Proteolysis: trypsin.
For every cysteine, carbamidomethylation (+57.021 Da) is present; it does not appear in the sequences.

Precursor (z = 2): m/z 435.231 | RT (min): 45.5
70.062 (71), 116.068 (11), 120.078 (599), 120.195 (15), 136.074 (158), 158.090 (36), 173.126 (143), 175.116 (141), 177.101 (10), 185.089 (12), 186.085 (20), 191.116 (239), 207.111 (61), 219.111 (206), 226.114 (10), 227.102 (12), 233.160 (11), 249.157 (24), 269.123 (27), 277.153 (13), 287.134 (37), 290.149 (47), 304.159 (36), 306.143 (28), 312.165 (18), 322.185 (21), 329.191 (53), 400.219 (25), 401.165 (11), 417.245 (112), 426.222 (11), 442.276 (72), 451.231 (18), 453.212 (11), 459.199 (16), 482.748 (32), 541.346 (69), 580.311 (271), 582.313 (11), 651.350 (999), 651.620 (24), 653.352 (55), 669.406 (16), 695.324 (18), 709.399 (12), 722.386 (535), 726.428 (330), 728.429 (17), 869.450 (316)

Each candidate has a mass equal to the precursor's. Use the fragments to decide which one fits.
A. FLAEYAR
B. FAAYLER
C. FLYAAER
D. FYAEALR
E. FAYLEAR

Which one? B, FAAYLER.

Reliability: firm
Identified fragments: 120.08 is Imm-F, 136.07 is Imm-Y, 158.09 is y1-17, 175.12 is y1, 191.12 is a2, 219.11 is b2, 249.16 is internal YL-28, 277.15 is internal YL, 287.13 is y2-17, 290.15 is b3, 304.16 is y2, 306.14 is internal AAY, 400.22 is y3-17, 417.25 is y3, 426.22 is precursor-18(2+), 453.21 is b4, 580.31 is y4, 651.35 is y5, 722.39 is y6, 869.45 is precursor